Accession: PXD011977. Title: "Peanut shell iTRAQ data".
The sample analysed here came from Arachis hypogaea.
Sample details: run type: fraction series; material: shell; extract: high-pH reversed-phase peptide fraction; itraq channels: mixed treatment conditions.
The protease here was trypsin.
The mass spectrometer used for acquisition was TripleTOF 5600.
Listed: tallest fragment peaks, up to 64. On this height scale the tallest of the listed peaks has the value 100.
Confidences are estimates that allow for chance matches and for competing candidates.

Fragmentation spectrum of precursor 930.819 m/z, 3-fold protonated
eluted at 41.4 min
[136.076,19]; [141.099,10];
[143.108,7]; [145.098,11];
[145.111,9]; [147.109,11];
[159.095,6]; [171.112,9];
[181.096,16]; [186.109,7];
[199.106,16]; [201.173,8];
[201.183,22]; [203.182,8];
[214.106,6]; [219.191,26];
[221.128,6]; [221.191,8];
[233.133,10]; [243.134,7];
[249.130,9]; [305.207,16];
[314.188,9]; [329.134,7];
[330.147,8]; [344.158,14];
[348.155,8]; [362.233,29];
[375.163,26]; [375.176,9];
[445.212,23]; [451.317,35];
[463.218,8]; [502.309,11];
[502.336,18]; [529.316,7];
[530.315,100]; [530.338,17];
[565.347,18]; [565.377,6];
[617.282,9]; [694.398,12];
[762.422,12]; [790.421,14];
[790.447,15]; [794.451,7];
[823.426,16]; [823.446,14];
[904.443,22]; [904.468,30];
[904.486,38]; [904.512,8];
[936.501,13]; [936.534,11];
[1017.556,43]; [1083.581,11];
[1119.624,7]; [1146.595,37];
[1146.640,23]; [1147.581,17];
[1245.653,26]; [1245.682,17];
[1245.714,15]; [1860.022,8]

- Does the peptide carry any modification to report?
  Yes. The peptide carries the following: an iTRAQ 8-plex tag on the N-terminus and an iTRAQ 8-plex tag on K19.

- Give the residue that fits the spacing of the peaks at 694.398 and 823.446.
  The peaks are 129.048 apart, matching glutamate (E) with residue mass 129.043.

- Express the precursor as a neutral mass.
  The m/z less the proton mass (1.00728), all multiplied by 3, is 2789.435 Da.

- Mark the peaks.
  y1 +K[iTRAQ8plex]: 451.317
y3 +EN: 694.398
y4 +E: 823.446
y5 +L: 936.534
y6 +F: 1083.581
b1 +[iTRAQ8plex]-G: 362.233
b3 +PA: 530.315
b5 +PY: 790.447
b6 +N: 904.486
b7 +L: 1017.556
b8 +E: 1146.595
b9 +V: 1245.682
a3: 502.336
internal PYN: 375.163
internal PTYT: 463.218
immonium Y: 136.076

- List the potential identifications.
  [iTRAQ8plex]-GPAPYNLEVPTYTFLEENK[iTRAQ8plex]
Conf.: near certain, 99%

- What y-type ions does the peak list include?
  y1, y3, y4, y5 and y6.

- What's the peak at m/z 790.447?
  The ion observed at m/z 790.447 is b5. It represents the first 5 residues (GPAPY), charge 1+.